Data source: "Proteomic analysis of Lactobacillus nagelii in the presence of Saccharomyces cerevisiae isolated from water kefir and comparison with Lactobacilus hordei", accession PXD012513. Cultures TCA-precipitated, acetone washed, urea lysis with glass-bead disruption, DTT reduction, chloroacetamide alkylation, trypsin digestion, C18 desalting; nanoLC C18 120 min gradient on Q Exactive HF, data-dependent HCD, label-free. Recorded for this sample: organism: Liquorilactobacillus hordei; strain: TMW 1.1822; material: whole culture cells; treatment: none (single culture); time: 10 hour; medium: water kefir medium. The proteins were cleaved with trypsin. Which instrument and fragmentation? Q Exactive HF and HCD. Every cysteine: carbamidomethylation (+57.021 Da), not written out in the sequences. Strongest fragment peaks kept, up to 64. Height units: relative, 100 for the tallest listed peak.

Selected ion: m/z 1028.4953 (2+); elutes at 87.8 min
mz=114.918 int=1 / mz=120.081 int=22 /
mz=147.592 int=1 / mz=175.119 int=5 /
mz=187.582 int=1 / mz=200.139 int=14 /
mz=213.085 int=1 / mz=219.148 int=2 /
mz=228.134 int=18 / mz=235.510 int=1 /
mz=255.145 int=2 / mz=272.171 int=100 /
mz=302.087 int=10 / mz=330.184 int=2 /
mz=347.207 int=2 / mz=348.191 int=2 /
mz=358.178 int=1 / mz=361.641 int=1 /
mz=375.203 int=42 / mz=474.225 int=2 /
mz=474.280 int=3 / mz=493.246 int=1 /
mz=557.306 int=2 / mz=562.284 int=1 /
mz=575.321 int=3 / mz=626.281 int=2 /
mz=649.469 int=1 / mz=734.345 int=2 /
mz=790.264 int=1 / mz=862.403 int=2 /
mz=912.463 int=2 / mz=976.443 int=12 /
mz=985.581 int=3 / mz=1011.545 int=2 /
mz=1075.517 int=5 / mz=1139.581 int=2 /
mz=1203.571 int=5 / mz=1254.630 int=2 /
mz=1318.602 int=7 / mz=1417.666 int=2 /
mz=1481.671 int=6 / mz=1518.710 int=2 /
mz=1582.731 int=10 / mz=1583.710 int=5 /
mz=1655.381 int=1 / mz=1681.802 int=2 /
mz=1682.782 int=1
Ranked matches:
  NLFVTYDQVNQM(ox)ISDPR [confident]
Modified residues: oxidation on M12
Theoretical neutral mass: 2054.9731 Da
Intensity explained: 87%
Cleavages seen: 13 of 16
From protein: Succinate-semialdehyde dehydrogenase (BSQ49_09755, A0A3Q8CAE4)
Taxon: Liquorilactobacillus hordei
Observed mass: 2054.976 Da
Order not fixed by the main ion series: N1-L2, M12-I13, S14-D15
Annotation: Imm-F 120.081, y1 175.119, a2 200.139, internal-DP 213.085, b2 228.134, y2-NH3 255.145, y2 272.171, internal-FVT-H2O 330.184, a3 347.207, internal-FVT 348.191, b3-NH3 358.178, b3 375.203, y4 474.225, b4 474.280, b5-H2O 557.306, b5 575.321, y6 734.345, y7 862.403, y8 976.443, y9 1075.517, y10-CH4SO 1139.581, y10 1203.571, y11 1318.602, y12-CH4SO 1417.666, y12 1481.671, y13-CH4SO 1518.710, b13 1582.731, y14 1681.802